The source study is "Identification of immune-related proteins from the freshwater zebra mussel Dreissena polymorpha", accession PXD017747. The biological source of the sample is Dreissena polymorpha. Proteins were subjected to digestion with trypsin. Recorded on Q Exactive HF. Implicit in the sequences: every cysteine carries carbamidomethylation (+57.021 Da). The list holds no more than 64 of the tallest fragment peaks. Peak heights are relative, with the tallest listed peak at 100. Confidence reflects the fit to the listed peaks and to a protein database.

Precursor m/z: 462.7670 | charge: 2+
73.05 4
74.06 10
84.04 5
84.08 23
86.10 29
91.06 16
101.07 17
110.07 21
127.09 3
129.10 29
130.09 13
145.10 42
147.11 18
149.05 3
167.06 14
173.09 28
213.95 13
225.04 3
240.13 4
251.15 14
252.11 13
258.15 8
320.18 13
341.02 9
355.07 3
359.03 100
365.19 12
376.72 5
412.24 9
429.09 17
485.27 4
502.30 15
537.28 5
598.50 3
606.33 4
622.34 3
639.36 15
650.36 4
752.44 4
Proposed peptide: TALHNLQK
How sure: 0.99
PTMs: none
Chemical formula: C40H69N13O12
Precursor error: +0.6 ppm
Bonds covered: 7 of 7
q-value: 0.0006
Organism: Dreissena polymorpha
Observed mass: 923.519 Da
Residues the ladder does not order: none
Assignments:
mz,ion
147.11,y1
502.30,y4
639.36,y5
320.18,y5 2+
752.44,y6
376.72,y6 2+
412.24,y7 2+
173.09,b2
537.28,b5
650.36,b6
129.10,y1-H2O
130.09,y1-NH3
258.15,y2-NH3
485.27,y4-NH3
74.06,a1
145.10,a2
251.15,int. LH
252.11,int. HN
365.19,int. LHN
84.04,immonium Q-NH3
84.08,immonium K-NH3
86.10,immonium L/I
101.07,immonium Q
110.07,immonium H